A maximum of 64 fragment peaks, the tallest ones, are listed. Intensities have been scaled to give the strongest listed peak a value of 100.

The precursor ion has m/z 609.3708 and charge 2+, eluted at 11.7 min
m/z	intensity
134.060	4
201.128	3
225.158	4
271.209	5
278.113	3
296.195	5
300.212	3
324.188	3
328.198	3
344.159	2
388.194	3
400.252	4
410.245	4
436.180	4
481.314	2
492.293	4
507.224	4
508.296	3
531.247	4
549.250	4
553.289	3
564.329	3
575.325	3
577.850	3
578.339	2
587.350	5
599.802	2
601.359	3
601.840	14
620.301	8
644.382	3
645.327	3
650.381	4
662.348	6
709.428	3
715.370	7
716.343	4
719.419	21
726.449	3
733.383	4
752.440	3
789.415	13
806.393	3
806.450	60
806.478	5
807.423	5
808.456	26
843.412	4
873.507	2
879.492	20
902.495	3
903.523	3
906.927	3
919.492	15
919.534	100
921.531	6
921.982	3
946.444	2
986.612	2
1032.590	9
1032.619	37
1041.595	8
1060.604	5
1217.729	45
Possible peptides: {"[Carbamidomethyl]-KIISNLFLGR": "70%", "K[Carbamidomethyl]IISNLFLGR": "20%"}
These differ only in where the modification sits.
Species: Mus musculus | Neutral mass: 1216.727 Da
Matched peaks (top candidate): a2+ 271.209 | y3-NH3+ 328.198 | b4-H2O+ 481.314 | y4+ 492.293 | y9-NH3++ 508.296 | b6-NH3+ 709.428 | y6+ 719.419 | b6+ 726.449 | y7+ 806.450 | y8+ 919.534 | b8+ 986.612 | y9+ 1032.619 | prec+ 1217.729

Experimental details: Sampled organism(s): Mus musculus. The sample: method: nanoLC-MS/MS, timsTOF Pro. Proteolysis was carried out with trypsin.